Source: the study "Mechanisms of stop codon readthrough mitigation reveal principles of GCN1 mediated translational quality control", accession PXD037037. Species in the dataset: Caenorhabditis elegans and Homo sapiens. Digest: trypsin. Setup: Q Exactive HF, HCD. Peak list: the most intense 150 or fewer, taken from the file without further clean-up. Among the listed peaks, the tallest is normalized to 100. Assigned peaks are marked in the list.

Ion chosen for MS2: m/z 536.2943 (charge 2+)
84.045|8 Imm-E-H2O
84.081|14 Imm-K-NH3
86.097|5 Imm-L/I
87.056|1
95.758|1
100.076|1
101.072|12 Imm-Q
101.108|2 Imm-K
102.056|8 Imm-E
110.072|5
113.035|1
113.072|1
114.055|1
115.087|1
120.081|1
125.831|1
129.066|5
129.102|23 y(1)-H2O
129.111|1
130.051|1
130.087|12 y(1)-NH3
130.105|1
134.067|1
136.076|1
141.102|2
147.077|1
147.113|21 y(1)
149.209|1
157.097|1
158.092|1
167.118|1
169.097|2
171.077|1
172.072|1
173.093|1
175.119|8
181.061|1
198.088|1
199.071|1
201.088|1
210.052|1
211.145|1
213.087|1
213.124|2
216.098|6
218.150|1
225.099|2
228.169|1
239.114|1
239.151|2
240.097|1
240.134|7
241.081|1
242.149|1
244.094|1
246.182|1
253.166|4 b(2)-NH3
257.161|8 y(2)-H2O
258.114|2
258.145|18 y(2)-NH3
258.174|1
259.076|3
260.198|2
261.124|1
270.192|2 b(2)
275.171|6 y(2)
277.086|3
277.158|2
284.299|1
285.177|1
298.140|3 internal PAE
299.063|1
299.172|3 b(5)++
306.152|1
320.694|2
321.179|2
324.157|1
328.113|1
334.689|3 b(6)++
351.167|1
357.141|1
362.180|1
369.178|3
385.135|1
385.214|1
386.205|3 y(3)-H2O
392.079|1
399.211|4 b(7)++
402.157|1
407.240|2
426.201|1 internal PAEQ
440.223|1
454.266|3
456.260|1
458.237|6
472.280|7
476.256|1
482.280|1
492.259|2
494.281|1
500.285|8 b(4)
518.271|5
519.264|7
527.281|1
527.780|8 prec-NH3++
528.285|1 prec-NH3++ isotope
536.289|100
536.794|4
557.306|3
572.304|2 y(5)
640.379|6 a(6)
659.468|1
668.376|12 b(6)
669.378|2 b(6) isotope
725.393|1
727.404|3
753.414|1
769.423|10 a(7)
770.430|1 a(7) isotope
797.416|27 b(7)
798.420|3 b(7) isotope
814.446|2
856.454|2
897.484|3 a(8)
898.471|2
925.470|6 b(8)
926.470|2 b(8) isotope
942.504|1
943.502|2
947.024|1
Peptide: LRETPAEQK
Posterior probability: 0.75
Other candidates: none
Observed mass: 1070.574 Da